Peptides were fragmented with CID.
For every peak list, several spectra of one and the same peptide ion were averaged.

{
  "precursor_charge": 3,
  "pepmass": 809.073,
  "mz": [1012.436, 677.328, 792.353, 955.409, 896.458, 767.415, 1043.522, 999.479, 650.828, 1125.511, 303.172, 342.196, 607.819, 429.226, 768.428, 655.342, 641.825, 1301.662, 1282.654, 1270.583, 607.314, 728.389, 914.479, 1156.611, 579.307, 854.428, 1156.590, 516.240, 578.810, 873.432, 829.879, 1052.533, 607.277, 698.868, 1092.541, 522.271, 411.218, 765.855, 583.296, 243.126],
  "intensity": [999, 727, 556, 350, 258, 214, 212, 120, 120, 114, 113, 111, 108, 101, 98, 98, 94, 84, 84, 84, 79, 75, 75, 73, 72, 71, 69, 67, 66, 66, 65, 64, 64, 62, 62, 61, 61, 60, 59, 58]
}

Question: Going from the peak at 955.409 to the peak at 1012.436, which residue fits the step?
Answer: Taking the difference yields 57.027, in agreement with glycine (G), residue mass 57.021.

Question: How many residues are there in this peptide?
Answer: 23 residues long.

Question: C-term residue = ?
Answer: R, that is, arginine.

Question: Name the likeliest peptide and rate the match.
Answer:
  LEVSPGAIEFLGSLGYDPNYGAR (confidence 99%)

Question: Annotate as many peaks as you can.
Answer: y3 303.172 | y6 677.328 | y7 792.353 | y8 955.409 | y9 1012.436 | y10 1125.511 | y15++ 829.879 | b2 243.126 | b3 342.196 | b4 429.226 | b6 583.296 | b8 767.415 | b9 896.458 | b10 1043.522 | b11 1156.611 | b4-H2O 411.218 | b13-H2O 1282.654 | b8 isotope 768.428